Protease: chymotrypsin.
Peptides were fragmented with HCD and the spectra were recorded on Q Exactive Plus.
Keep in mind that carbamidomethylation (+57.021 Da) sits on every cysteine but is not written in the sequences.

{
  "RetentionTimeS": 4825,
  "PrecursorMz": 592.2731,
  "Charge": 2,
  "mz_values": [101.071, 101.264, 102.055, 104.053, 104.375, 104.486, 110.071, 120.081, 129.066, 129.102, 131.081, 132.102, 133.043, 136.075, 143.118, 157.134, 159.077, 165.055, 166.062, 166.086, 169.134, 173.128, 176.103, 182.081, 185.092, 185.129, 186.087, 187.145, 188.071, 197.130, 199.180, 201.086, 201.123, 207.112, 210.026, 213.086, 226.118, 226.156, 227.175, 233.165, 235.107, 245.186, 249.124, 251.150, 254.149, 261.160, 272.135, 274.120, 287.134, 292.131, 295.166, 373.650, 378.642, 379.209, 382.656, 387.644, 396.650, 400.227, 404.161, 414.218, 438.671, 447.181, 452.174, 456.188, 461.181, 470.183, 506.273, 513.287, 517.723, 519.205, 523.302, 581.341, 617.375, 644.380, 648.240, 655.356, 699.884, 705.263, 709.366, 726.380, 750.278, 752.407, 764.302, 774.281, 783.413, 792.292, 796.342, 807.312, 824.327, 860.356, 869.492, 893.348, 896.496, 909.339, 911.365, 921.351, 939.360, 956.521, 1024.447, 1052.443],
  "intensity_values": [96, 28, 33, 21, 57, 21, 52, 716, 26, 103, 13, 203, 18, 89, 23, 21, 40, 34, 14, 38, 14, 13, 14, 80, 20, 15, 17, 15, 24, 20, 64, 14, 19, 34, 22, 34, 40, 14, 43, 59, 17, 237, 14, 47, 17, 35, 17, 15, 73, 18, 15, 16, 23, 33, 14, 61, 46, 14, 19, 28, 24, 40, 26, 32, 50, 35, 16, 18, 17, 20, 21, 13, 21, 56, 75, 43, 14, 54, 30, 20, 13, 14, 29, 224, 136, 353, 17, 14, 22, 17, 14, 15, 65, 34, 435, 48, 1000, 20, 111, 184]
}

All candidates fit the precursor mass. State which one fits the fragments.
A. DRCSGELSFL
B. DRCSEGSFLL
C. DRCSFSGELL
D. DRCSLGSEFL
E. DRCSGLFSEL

Answer: B
Totals of matched b and y ions: 5 for A, 10 for B, 7 for C, 4 for D and 4 for E.

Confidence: confident, 99%
Assigned peaks:
102.055	immonium E
120.081	immonium F
132.102	y1
133.043	immonium C(cam)
207.112	SF-CO internal
227.175	y2-H2O
233.165	FL-CO internal
235.107	SF internal
245.186	y2
261.160	FL internal
272.135	b2
274.120	GSF-H2O internal
292.131	GSF internal
387.644	b7-H2O^2+
396.650	b7^2+
461.181	b8-H2O^2+
470.183	b8^2+
517.723	b9-H2O^2+
648.240	b5
705.263	b6
764.302	a7
774.281	b7-H2O
792.292	b7
911.365	a8
921.351	b8-H2O
939.360	b8
1024.447	a9
1052.443	b9